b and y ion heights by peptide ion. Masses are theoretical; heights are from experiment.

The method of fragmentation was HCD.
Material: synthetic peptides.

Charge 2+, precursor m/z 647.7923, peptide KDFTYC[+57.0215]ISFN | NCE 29
133.06[5493] y1+
244.13[1409] b2+
280.13[3803] y2+
328.16[423] b5++
367.16[1831] y3+
391.20[2394] b3+
408.17[3239] b6++
464.72[282] b7++
480.25[563] y4+
492.25[2253] b4+
508.23[4084] b8++
581.77[282] b9++
640.28[845] y5+
655.31[5493] b5+
815.34[7323] b6+
928.42[9999] b7+
1015.46[5912] b8+
1162.52[1831] b9+

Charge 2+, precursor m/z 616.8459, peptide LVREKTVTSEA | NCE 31
213.16[800] b2+
219.10[2600] y2+
306.13[2900] y3+
369.26[1000] b3+
407.18[2600] y4+
413.76[1300] b7++
464.28[3401] b8++
498.30[700] b4+
507.80[5297] b9++
572.32[9999] b10++
607.29[1000] y6+
626.40[3300] b5+
727.45[1999] b6+
826.51[7201] b7+
927.56[4399] b8+
1014.59[1600] b9+

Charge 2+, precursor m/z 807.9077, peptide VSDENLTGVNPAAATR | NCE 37
175.12[2199] y1+
187.11[500] b2+
276.17[600] y2+
302.13[900] b3+
347.20[900] y3+
418.24[700] y4+
431.18[600] b4+
586.33[3501] y6+
700.37[3501] y7+
799.44[1400] y8+
856.46[6201] y9+
957.51[9999] y10+
1070.60[2400] y11+
1184.64[1300] y12+

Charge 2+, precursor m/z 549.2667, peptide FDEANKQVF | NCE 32
166.09[9999] y1+
263.10[4799] b2+
265.15[1800] y2+
392.15[1600] b3+
393.21[1200] y3+
417.19[700] b7++
635.35[900] y5+
705.32[1100] b6+
706.39[600] y6+
833.38[5097] b7+
835.43[800] y7+
932.45[1600] b8+
950.46[1500] y8+

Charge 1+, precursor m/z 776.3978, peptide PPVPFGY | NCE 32
182.08[400] y1+
195.11[1899] b2+
239.10[300] y2+
294.18[6899] b3+
386.17[1400] y3+
391.23[1100] b4+
483.22[9999] y4+
538.30[400] b5+
582.29[700] y5+
595.32[500] b6+
679.34[900] y6+

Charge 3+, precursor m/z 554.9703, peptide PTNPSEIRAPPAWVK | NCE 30
147.11[2800] y1+
199.11[2300] b2+
246.18[1999] y2+
313.15[1700] b3+
432.26[600] y3+
519.32[1700] y9++
616.33[7402] b12++
675.88[9999] y12++
697.40[1000] y6+
709.36[1000] b13++
732.90[8500] y13++
758.90[900] b14++
768.44[400] y7+
783.43[9301] y14++
1231.64[600] b12+

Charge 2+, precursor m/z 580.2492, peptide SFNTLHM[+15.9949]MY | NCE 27
182.08[3601] y1+
235.11[5097] b2+
313.12[500] y2+
349.15[800] b3+
406.18[100] y6++
424.19[1000] b7++
450.20[800] b4+
460.16[1000] y3+
463.20[500] y7++
489.71[100] b8++
536.73[400] y8++
563.28[200] b5+
597.22[3701] y4+
700.34[500] b6+
710.30[2199] y5+
811.35[3401] y6+
847.38[1800] b7+
925.39[9999] y7+
978.42[2199] b8+
1072.46[200] y8+

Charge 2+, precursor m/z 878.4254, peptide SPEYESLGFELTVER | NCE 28
175.12[600] y1+
185.09[1700] b2+
304.16[500] y2+
314.13[3601] b3+
403.23[600] y3+
477.20[1500] b4+
504.28[1300] y4+
606.24[2300] b5+
617.36[1000] y5+
693.27[800] b6+
746.40[1700] y6+
806.36[600] b7+
834.91[1400] y14++
863.38[400] b8+
893.47[1999] y7+
950.49[9999] y8+
1063.58[2900] y9+
1139.49[300] b10+
1150.61[6401] y10+
1252.57[100] b11+
1279.65[4199] y11+
1442.72[2800] y12+
1571.76[1100] y13+

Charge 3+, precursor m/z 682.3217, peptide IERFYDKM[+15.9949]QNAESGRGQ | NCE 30
147.08[588] y1+
399.24[1177] b3+
417.22[1765] y4+
504.25[7646] y5+
547.24[1177] y10++
550.27[1765] b8++
611.29[1765] y11++
614.29[2942] b9++
633.30[9999] y6+
671.32[2353] b10++
704.33[8822] y7+
706.84[1177] b11++
709.37[1765] b5+
771.36[588] b12++
818.38[5883] y8+
824.39[5292] b6+
946.43[2942] y9+
952.49[4118] b7+

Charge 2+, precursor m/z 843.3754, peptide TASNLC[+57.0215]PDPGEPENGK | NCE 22
173.09[300] b2+
204.13[300] y2+
318.18[400] y3+
374.17[500] b4+
487.25[2199] b5+
544.27[5000] y5+
600.25[500] y11++
647.28[3100] b6+
673.32[100] y6+
713.82[400] y13++
757.33[1800] y14++
827.39[4399] y8+
859.36[1700] b8+
942.42[400] y9+
1039.47[9999] y10+
1142.48[2800] b11+
1199.50[4299] y11+
1312.58[800] y12+
1426.63[100] y13+
1482.62[200] b14+

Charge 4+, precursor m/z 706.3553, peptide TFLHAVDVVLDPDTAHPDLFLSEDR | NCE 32
175.12[1200] y1+
249.12[300] b2+
290.15[800] y2+
310.16[500] y5++
392.70[500] b7++
419.19[200] y3+
442.24[600] b8++
491.77[200] b9++
499.27[700] b4+
506.22[1100] y4+
538.26[1300] y14+++
546.27[500] y9++
570.30[1400] b5+
614.80[1000] y10++
619.30[800] y5+
650.32[200] y11++
669.37[1200] b6+
700.84[1400] y12++
758.36[1000] y13++
766.37[900] y6+
784.40[4799] b7+
806.88[9999] y14++
864.40[2900] y15++
866.44[200] b16++
879.46[1000] y7+
883.47[6601] b8+
920.94[2199] y16++
970.47[200] y17++
982.54[2800] b9+
994.48[700] y8+
1091.54[7001] y9+
1095.62[100] b10+
1210.65[300] b11+
1228.60[900] y10+
1299.63[300] y11+

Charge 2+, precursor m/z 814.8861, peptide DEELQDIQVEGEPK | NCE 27
147.11[400] y1+
244.17[4399] y2+
245.08[5497] b2+
373.21[300] y3+
374.12[9999] b3+
430.23[2099] y4+
487.20[3000] b4+
559.27[2900] y5+
571.79[500] y10++
615.26[900] b5+
628.33[800] y11++
658.34[2300] y6+
692.85[100] y12++
730.29[1400] b6+
786.40[4899] y7+
843.37[1000] b7+
899.48[2600] y8+
971.43[300] b8+
1014.51[7299] y9+
1070.50[600] b9+
1142.57[6699] y10+
1199.54[200] b10+
1255.65[2300] y11+
1384.70[600] y12+

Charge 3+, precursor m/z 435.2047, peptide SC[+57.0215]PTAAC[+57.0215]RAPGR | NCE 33
175.12[600] y1+
248.07[900] b2+
329.19[200] y3+
394.20[200] y7++
400.23[200] y4+
429.72[700] y8++
480.25[1400] y9++
528.77[9999] y10++